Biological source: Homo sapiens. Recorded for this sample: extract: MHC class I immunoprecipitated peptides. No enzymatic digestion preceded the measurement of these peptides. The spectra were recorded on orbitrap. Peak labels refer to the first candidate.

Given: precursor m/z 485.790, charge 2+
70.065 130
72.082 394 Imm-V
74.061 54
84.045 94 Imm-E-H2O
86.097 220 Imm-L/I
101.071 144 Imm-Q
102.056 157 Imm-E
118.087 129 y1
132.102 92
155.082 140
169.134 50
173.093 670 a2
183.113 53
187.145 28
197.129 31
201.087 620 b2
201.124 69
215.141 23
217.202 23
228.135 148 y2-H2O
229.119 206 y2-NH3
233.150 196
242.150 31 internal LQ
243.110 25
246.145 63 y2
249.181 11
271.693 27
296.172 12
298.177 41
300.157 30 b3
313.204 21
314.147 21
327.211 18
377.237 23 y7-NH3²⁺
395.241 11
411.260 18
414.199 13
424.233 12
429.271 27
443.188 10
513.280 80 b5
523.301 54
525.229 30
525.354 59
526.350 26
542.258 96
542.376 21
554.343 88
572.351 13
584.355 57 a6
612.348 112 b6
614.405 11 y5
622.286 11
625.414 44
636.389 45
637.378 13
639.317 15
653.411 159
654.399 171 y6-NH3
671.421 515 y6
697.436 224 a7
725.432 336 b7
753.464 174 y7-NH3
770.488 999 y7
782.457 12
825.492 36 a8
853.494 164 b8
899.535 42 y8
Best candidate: AEVGRVLQV (high, 99%)
Mods: none; Chemical formula: C42H75N13O13; Theoretical neutral mass: 969.5607 Da; Intensity explained: 76%; Bond coverage: 8 of 8; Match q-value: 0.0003; From protein: eEF1A lysine and N-terminal methyltransferase (METTL13, Q8N6R0); Taxon: Homo sapiens; Neutral mass: 969.565 Da